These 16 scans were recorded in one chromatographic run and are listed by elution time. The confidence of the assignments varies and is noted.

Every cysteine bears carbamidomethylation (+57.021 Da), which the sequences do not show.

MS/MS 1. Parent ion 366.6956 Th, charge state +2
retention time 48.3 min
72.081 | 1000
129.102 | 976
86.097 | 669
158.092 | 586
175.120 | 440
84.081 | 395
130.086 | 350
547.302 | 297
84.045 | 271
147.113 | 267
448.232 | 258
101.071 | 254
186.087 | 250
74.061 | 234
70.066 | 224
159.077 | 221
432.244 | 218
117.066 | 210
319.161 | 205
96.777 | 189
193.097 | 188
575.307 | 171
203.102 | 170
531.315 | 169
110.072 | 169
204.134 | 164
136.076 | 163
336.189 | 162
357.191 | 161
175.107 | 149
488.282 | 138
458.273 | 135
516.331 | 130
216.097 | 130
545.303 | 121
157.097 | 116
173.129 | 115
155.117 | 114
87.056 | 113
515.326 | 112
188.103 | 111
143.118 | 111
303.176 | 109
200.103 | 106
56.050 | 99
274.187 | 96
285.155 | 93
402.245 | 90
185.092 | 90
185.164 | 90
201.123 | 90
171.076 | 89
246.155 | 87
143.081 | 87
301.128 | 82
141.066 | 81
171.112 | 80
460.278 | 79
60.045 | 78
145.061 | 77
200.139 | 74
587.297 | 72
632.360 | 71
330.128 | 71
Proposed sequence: SGGVGDLK - 55%
Fragment matches:
| m/z | ion |
|---|---|
| 60.045 | a1 |
| 72.081 | imm V |
| 84.081 | imm K-NH3 |
| 86.097 | imm L/I |
| 117.066 | a2 |
| 129.102 | y1-H2O |
| 130.086 | y1-NH3 |
| 145.061 | b2 |
| 147.113 | y1 |
| 432.244 | y4 |
| 531.315 | y5 |

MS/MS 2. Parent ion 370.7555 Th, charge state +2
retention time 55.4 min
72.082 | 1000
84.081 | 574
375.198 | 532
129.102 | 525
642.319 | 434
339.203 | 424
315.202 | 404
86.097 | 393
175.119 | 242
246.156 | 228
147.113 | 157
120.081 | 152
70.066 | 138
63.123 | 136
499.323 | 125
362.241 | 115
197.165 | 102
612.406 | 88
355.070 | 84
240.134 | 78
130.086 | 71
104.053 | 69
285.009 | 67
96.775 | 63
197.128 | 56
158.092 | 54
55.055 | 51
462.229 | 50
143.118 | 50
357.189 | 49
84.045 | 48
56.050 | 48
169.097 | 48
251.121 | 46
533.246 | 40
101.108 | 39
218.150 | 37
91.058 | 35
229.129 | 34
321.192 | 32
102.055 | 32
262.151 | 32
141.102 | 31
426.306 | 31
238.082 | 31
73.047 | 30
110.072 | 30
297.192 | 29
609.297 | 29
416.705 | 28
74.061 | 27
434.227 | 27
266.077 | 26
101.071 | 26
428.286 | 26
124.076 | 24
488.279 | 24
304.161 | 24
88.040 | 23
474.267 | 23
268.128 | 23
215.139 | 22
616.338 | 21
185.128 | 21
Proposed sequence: KLPAAIK - 40%
Fragment matches:
| m/z | ion |
|---|---|
| 70.066 | imm P |
| 84.081 | imm K-NH3 |
| 86.097 | imm L/I |
| 101.108 | a1 |
| 129.102 | y1-H2O |
| 130.086 | y1-NH3 |
| 147.113 | y1 |
| 197.128 | b4-NH3²⁺ |
| 362.241 | p-NH3²⁺ |
| 499.323 | y5 |
| 612.406 | y6 |

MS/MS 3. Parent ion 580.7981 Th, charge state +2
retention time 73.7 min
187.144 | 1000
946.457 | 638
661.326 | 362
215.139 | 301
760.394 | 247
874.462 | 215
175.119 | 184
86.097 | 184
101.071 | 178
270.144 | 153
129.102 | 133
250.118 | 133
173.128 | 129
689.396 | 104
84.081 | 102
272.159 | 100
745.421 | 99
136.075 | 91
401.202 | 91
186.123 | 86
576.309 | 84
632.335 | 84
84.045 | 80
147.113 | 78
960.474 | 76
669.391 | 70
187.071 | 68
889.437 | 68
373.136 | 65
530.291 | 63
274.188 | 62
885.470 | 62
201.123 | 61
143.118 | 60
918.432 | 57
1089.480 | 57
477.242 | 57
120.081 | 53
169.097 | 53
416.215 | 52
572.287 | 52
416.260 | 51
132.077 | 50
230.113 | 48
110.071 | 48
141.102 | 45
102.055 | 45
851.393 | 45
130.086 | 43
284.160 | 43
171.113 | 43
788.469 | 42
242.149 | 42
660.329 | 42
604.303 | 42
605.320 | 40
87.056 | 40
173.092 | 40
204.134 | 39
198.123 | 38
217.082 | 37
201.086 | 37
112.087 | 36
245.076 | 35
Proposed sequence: no confident match

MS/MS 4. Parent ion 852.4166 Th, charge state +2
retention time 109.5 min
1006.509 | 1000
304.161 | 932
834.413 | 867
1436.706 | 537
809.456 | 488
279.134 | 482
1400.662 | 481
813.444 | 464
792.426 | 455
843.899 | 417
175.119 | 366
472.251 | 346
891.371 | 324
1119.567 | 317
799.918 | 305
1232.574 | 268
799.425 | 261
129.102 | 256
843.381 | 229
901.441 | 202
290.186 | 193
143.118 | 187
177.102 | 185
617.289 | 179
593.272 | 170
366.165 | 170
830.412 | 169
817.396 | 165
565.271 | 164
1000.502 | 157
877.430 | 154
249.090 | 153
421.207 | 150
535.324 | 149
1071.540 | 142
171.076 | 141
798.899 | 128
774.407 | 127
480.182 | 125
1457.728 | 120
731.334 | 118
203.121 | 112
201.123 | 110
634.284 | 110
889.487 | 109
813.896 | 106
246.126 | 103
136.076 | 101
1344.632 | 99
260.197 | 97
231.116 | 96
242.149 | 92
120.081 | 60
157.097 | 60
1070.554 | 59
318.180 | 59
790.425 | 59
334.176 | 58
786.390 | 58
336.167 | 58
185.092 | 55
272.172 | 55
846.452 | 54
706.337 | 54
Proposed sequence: RSLDLLDQEGTGDER - 55%
Fragment matches:
| m/z | ion |
|---|---|
| 175.119 | y1 |
| 304.161 | y2 |
| 472.251 | b4 |
| 634.284 | y6 |
| 813.444 | b7 |
| 843.899 | p-NH3²⁺ |
| 891.371 | y8 |
| 1070.554 | b9 |
| 1232.574 | y11 |
| 1400.662 | b13 |

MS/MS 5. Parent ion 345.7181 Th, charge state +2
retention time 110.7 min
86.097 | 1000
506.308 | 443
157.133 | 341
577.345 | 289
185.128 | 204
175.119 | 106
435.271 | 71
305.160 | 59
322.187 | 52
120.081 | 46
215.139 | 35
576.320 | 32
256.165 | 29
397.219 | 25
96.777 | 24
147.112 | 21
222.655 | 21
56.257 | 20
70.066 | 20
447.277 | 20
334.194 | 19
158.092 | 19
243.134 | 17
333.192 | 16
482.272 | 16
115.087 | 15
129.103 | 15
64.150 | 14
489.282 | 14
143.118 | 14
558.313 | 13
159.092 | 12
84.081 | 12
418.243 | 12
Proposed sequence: not identified

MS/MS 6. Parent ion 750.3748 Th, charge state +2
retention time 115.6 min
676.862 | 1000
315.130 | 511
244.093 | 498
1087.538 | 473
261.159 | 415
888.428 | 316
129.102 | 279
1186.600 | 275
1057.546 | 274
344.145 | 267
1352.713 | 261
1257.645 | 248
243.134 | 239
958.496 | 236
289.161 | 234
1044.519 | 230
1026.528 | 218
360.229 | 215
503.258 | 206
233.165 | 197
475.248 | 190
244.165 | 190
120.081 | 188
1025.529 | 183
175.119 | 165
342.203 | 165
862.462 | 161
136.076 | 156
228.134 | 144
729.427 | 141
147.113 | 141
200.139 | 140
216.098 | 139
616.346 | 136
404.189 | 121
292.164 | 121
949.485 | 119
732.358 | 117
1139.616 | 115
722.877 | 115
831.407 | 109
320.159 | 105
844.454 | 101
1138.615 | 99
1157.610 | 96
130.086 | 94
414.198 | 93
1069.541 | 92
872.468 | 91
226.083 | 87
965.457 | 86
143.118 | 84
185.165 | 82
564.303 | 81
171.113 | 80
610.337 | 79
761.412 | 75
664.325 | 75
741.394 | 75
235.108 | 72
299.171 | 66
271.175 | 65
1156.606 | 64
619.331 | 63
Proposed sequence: DDLVGQYVGHTAPK - 70%
Fragment matches:
| m/z | ion |
|---|---|
| 129.102 | y1-H2O |
| 130.086 | y1-NH3 |
| 136.076 | imm Y |
| 147.113 | y1 |
| 244.165 | y2 |
| 344.145 | b3 |
| 610.337 | y6 |
| 872.468 | y8 |
| 1057.546 | y10 |
| 1138.615 | y11-H2O |
| 1139.616 | y11-H2O isotope |
| 1156.606 | y11 |
Another precursor seems to contribute: NEAVENDLIVDNR, charge 2, m/z 750.86; its peaks: y1 175.119, b2 244.093, y2 289.161, b3 315.130, y3 404.189, b4 414.198, y4 503.258, y5 616.346, y6 729.427, y7 844.454, y8 958.496, y9 1087.538, y10 1186.600, y11 1257.645

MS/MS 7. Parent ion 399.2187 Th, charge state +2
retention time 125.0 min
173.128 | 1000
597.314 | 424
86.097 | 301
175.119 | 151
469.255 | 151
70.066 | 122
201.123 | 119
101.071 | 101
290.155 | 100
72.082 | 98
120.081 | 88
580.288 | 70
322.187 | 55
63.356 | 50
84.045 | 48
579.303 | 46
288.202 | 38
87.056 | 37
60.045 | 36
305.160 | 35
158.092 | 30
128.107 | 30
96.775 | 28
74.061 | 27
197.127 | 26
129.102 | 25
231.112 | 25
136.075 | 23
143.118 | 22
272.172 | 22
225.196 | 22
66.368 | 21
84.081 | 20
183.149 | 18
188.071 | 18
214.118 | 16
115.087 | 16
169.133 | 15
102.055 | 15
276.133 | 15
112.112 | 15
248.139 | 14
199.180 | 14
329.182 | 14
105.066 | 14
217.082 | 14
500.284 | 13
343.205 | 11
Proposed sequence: TGGLFFR - 35%
Fragment matches:
| m/z | ion |
|---|---|
| 74.061 | a1 |
| 86.097 | imm L/I |
| 120.081 | imm F |
| 158.092 | y1-NH3 |
| 175.119 | y1 |
| 305.160 | y2-NH3 |
| 322.187 | y2 |
| 329.182 | b4 |
| 469.255 | y3 |

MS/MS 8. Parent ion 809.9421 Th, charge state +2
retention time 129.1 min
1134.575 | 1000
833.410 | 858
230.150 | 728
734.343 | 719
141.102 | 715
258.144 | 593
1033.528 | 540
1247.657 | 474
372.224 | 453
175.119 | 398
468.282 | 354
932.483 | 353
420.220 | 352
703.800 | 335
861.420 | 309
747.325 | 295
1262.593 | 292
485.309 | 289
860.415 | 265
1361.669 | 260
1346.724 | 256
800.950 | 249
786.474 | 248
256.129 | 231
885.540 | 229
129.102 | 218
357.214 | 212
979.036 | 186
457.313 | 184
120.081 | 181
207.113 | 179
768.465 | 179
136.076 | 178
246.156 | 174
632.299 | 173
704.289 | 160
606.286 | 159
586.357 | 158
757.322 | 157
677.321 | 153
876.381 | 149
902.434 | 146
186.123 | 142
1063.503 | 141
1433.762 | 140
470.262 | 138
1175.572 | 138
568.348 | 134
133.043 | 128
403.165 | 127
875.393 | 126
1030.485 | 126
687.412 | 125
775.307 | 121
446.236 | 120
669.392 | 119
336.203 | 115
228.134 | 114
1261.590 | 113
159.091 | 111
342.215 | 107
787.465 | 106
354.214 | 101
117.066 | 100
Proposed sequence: no confident match

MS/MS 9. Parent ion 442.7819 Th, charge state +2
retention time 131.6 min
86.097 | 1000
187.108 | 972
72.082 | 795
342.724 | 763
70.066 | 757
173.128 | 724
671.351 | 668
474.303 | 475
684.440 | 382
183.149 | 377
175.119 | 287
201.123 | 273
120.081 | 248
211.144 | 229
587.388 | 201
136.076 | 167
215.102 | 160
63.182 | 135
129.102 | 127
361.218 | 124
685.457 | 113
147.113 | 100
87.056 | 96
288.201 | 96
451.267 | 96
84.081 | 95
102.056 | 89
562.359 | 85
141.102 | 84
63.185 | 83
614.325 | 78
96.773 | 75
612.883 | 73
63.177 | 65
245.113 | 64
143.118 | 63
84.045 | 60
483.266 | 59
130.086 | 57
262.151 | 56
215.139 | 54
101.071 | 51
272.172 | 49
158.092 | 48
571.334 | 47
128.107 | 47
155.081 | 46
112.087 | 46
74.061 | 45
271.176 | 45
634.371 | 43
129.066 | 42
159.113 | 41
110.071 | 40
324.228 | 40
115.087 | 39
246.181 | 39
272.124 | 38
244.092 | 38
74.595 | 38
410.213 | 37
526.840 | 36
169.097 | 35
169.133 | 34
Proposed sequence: unidentified

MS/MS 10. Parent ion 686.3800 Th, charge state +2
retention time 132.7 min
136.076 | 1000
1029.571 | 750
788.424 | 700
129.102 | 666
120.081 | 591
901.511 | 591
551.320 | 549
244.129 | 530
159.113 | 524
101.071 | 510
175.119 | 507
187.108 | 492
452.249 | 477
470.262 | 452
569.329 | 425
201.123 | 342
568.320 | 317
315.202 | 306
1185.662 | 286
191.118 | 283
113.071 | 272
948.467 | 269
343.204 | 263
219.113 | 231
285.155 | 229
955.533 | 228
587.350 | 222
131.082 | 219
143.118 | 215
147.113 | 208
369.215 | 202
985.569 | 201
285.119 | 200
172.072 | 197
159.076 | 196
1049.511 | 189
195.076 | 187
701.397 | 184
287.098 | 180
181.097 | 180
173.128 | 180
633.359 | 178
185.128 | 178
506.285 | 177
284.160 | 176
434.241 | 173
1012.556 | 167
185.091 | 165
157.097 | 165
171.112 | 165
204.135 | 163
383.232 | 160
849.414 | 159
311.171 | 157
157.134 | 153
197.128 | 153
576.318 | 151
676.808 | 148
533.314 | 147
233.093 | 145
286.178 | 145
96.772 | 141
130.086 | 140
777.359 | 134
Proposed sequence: SVGVQLSNGELIR - 90%
Fragment matches:
| m/z | ion |
|---|---|
| 101.071 | imm Q |
| 159.113 | a2 |
| 175.119 | y1 |
| 187.108 | b2 |
| 244.129 | b3 |
| 285.155 | internal-GVQ |
| 506.285 | y9-H2O²⁺ |
| 587.350 | y5 |
| 701.397 | y6 |
| 788.424 | y7 |
| 901.511 | y8 |
| 1012.556 | y9-NH3 |
| 1029.571 | y9 |
| 1185.662 | y11 |

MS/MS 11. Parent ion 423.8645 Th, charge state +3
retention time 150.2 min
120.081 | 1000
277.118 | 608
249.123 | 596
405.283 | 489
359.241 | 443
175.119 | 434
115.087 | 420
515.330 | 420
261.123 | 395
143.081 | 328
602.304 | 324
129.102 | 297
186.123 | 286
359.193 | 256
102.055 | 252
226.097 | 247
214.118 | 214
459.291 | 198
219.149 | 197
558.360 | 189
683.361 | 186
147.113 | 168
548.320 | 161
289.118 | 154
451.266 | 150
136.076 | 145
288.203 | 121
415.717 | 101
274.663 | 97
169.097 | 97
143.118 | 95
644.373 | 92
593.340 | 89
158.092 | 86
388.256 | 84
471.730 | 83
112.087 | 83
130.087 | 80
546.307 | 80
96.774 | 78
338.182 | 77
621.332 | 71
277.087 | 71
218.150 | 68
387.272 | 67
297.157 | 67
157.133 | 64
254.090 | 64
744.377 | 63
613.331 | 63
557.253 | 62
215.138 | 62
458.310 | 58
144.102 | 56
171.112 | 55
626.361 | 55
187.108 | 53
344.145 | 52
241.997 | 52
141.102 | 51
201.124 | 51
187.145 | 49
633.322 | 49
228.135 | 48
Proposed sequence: not identified

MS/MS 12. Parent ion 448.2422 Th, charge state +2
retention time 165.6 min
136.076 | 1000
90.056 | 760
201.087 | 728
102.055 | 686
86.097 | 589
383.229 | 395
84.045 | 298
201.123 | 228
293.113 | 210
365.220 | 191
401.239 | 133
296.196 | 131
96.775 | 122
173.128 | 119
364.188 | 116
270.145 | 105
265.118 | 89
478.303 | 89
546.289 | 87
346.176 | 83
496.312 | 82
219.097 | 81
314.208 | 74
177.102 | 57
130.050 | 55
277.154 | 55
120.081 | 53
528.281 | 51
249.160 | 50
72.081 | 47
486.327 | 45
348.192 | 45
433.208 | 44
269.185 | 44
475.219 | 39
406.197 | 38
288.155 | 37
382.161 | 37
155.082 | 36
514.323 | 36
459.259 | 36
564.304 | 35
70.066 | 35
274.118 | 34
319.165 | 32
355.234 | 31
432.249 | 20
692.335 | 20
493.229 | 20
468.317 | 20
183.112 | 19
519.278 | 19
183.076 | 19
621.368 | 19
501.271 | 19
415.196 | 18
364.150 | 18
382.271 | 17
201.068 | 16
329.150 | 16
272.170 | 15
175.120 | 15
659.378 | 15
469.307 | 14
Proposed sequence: LSISLYEA - 90%
Fragment matches:
| m/z | ion |
|---|---|
| 84.045 | imm E-H2O |
| 86.097 | imm L/I |
| 90.056 | y1 |
| 102.055 | imm E |
| 136.076 | imm Y |
| 173.128 | a2 |
| 183.112 | b2-H2O |
| 201.087 | y2-H2O |
| 201.123 | b2 |
| 219.097 | y2 |
| 249.160 | internal-LY-CO |
| 265.118 | internal-YE-CO |
| 270.145 | internal-SIS-H2O |
| 277.154 | internal-LY |
| 288.155 | internal-SIS |
| 293.113 | internal-YE |
| 296.196 | b3-H2O |
| 314.208 | b3 |
| 346.176 | internal-SLY-H2O |
| 364.150 | y3-H2O |
| 364.188 | internal-SLY |
| 382.161 | y3 |
| 383.229 | b4-H2O |
| 401.239 | b4 |
| 406.197 | internal-LYE |
| 486.327 | a5 |
| 493.229 | internal-SLYE |
| 496.312 | b5-H2O |
| 514.323 | b5 |
| 659.378 | b6-H2O |

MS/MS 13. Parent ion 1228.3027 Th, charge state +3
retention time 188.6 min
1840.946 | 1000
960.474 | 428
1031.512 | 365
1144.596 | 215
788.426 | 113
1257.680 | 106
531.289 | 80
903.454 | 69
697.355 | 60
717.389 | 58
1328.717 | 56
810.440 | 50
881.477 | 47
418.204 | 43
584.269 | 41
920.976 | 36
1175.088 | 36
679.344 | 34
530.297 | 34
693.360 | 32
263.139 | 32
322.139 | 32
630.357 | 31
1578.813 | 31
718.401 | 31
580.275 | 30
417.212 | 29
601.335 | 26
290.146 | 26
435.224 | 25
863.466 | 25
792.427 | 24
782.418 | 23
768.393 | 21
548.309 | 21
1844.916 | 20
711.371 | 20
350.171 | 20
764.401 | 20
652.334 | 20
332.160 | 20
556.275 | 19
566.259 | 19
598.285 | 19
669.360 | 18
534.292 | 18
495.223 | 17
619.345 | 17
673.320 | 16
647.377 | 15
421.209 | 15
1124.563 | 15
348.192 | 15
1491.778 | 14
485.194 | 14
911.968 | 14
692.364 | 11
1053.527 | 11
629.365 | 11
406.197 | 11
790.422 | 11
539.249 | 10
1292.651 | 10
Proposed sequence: none found

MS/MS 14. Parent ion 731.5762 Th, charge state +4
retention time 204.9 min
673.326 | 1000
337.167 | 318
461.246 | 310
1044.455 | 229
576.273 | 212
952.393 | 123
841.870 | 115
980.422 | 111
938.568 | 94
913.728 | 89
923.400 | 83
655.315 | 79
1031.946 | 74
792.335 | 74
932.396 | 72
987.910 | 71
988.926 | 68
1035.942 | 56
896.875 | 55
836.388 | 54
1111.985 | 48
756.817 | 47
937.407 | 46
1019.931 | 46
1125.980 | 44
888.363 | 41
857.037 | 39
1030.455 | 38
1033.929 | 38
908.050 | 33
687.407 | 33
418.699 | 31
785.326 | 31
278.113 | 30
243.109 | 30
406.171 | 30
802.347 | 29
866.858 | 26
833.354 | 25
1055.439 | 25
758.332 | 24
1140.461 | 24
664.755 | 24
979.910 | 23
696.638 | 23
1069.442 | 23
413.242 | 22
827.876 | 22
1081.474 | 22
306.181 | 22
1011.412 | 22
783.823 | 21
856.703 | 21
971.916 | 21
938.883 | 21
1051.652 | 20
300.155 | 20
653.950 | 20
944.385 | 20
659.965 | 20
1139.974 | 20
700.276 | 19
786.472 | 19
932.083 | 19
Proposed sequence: unassigned

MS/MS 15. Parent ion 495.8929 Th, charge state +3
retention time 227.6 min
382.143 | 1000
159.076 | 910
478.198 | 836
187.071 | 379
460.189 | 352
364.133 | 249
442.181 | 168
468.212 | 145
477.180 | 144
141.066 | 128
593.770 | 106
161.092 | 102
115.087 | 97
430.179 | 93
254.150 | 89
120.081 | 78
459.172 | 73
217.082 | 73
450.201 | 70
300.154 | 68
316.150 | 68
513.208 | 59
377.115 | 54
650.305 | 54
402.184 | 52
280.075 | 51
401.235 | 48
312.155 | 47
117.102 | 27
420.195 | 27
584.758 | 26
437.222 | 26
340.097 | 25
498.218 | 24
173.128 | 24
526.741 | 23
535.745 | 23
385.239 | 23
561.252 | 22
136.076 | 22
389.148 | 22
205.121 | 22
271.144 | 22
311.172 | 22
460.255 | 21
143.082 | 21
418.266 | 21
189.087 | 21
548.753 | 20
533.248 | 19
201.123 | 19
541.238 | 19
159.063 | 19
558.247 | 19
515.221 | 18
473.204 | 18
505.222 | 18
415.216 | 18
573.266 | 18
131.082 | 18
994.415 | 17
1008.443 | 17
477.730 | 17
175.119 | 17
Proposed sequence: no peptide assigned

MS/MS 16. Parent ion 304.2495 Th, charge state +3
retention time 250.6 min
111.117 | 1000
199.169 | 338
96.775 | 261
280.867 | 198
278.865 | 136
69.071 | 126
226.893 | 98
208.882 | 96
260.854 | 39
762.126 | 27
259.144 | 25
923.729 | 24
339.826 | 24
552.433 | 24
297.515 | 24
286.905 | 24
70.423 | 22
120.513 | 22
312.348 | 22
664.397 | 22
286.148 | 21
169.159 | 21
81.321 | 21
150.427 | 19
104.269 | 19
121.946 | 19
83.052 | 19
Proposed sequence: unassigned

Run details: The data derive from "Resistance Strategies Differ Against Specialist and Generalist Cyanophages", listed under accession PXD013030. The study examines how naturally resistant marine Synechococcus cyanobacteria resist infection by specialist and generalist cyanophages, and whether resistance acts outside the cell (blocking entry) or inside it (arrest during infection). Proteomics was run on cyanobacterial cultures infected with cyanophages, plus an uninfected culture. Recorded for this sample: organism: Synechococcus; treatment: cyanophage infection. The sample was digested using trypsin. Recorded with HCD fragmentation (instrument: Q Exactive).